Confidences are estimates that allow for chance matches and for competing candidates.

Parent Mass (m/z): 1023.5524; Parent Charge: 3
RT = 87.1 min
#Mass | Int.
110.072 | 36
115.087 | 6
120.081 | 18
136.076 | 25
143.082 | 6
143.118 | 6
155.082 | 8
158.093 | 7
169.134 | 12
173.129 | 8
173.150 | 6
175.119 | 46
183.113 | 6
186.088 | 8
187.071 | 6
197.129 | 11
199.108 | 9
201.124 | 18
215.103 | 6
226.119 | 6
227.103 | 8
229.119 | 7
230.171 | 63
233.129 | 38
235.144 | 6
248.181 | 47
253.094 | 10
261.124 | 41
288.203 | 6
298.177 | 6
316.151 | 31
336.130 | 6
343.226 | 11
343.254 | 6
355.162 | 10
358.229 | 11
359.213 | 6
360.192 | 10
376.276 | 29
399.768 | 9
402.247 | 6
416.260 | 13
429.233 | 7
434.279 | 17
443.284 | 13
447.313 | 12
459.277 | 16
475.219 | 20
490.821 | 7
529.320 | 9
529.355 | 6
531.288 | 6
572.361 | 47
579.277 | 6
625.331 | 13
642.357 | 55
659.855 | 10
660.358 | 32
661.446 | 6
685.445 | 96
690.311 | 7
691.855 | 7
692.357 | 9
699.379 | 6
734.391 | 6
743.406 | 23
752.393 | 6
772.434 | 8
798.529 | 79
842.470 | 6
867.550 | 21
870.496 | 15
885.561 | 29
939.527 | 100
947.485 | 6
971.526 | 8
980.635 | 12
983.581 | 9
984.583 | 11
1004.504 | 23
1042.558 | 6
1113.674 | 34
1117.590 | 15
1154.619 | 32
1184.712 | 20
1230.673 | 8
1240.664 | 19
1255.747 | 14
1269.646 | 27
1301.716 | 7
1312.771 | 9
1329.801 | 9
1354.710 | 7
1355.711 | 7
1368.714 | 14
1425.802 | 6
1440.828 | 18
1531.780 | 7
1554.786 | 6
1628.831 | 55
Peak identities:
* 175.119 = y1
* 288.203 = y2
* 416.260 = y3
* 642.357 = y5
* 743.406 = y6
* 842.470 = y7
* 939.527 = y8
* 1154.619 = y10
* 1269.646 = y11
* 1368.714 = y12
* 1531.780 = y13
* 1628.831 = y14
* 358.229 = b1
* 459.277 = b2
* 572.361 = b3
* 685.445 = b4
* 798.529 = b5
* 885.561 = b6
* 1113.674 = b8
* 1184.712 = b9
* 1255.747 = b10
* 1312.771 = b11
* 1440.828 = b12
* 158.093 = y1-NH3
* 625.331 = y5-NH3
* 867.550 = b6-H2O
* 980.635 = b7-H2O
* 115.087 = AA-CO internal
* 143.082 = AA internal
* 169.134 = PV-CO internal
* 173.129 = IS-CO internal
* 183.113 = IS-H2O internal
* 186.088 = GQ internal
* 187.071 = DA internal
* 197.129 = PV internal
* 199.108 = TP internal
* 201.124 = IS internal
* 215.103 = VD internal
* 226.119 = QP internal
* 227.103 = PE internal
* 229.119 = LD internal
* 233.129 = PY-CO internal
* 261.124 = PY internal
* 298.177 = PVT internal
* 316.151 = SLD internal
* 355.162 = PEQ internal
* 360.192 = PYV internal
* 429.233 = ISLD internal
* 475.219 = PYVD internal
* 690.311 = PYVDSQ internal
* 136.076 = imm Y
* 230.171 = intact tag
Leading candidate: (tmt)-QTLLISLDAAGQPYVDSQPVTPEQLR (prob. 0.99)
Mods: a TMT 6/10/11-plex tag on the N-terminus
Elemental formula: C133[13C]4H223N34[15N]O44
Monoisotopic mass: 3067.6393 Da
Precursor mass error: -1.3 ppm
Explained intensity: 69%
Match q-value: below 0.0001
Taxon: Synechococcus elongatus
Measured neutral mass: 3067.635 Da
Residues the ladder does not order: L7-D8, S17-Q18, P22-E23
Probable co-eluting peptide: (tmt)-ELGMPIIM(ox)HDFLTAGFTANTTLAK(tmt) (3+, m/z 1022.89): y1 376.276, y2 447.313, b3 529.320, b4 660.358, y4 661.446, b6 870.496, b7 983.581

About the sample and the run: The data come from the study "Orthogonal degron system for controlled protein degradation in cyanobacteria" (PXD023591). Source species: Synechococcus elongatus PCC 7942 = FACHB-805. The study installs and optimizes an orthogonal degron system for inducible, controlled protein degradation in the cyanobacterium Synechococcus elongatus PCC 7942. Proteome-wide effects were assessed by TMT-labelled quantitative proteomics comparing uninduced cultures with cultures induced for 2 h and 4 h, three replicates each, all multiplexed in one run. Recorded for this sample: strain: PCC 7942; method: TMT labelling, nanoLC-MS/MS Q Exactive HF-X, HCD DDA; mixed conditions: uninduced, 2 h induced, 4 h induced degron system (3 replicates each). Protease for the digest: trypsin.